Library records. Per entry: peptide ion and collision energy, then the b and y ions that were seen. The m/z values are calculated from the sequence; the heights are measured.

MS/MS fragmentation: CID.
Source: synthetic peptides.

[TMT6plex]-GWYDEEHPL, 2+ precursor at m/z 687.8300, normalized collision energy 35
(229.155 18) <y2>
(366.214 2) <y3>
(473.271 1) <b2>
(495.256 7) <y4>
(573.756 100) <b7++>
(622.283 16) <b8++>
(624.299 11) <y5>
(636.334 3) <b3>
(751.361 29) <b4>
(880.404 21) <b5>
(1009.446 51) <b6>
(1146.505 57) <b7>

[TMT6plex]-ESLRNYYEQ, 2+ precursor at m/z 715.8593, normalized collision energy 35
(276.119 1) <y2>
(359.213 11) <b1>
(415.240 11) <b5++>
(436.698 3) <y6++>
(439.182 2) <y3>
(446.245 7) <b2>
(493.241 1) <y7++>
(496.772 9) <b6++>
(536.757 1) <y8++>
(559.329 8) <b3>
(578.303 26) <b7++>
(602.246 3) <y4>
(642.825 100) <b8++>
(829.473 2) <b5>
(872.390 4) <y6>
(985.474 4) <y7>
(992.536 4) <b6>
(1072.506 14) <y8>
(1155.600 7) <b7>
(1284.642 10) <b8>

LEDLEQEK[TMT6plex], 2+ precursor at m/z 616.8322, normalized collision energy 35
(243.134 13) <b2>
(358.161 44) <b3>
(376.276 94) <y1>
(381.713 4) <y4++>
(438.255 3) <y5++>
(471.245 23) <b4>
(495.769 18) <y6++>
(505.318 80) <y2>
(560.290 7) <y7++>
(600.288 64) <b5>
(633.377 100) <y3>
(728.346 28) <b6>
(762.419 60) <y4>
(857.389 33) <b7>
(875.504 13) <y5>
(990.531 25) <y6>

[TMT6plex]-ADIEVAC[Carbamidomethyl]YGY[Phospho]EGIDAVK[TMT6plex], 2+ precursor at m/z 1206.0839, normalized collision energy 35
(376.276 69) <y1>
(416.234 50) <b2>
(475.344 11) <y2>
(529.318 32) <b3>
(546.381 100) <y3>
(602.297 3) <y8++>
(630.807 14) <y9++>
(658.361 79) <b4>
(661.408 19) <y4>
(712.339 2) <y10++>
(757.429 59) <b5>
(774.492 9) <y5>
(792.354 4) <y11++>
(827.873 7) <y12++>
(828.466 65) <b6>
(831.514 53) <y6>
(877.407 3) <y13++>
(941.928 5) <y14++>
(960.556 38) <y7>
(988.497 45) <b7>
(998.470 2) <y15++>
(1055.984 6) <y16++>
(1151.560 56) <b8>
(1208.582 2) <b9>
(1260.607 35) <y9>
(1423.671 38) <y10>
(1451.612 18) <b10>
(1580.654 25) <b11>
(1583.701 12) <y11>
(1637.676 11) <b12>
(1654.739 46) <y12>
(1750.760 12) <b13>
(1753.807 18) <y13>
(1865.787 64) <b14>
(1882.850 3) <y14>
(1936.824 5) <b15>
(1995.934 19) <y15>

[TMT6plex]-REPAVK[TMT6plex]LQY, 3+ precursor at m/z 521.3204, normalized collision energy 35
(182.081 12) <y1>
(193.639 25) <b1++>
(258.161 75) <b2++>
(306.687 6) <b3++>
(310.140 6) <y2>
(342.206 25) <b4++>
(386.271 25) <b1>
(391.740 19) <b5++>
(423.224 6) <y3>
(440.279 19) <y5++>
(570.369 100) <b6++>
(612.367 50) <b3>
(626.911 81) <b7++>
(683.404 25) <b4>
(690.940 62) <b8++>
(780.482 25) <y4>
(782.472 6) <b5>
(879.550 6) <y5>
(1047.640 31) <y7>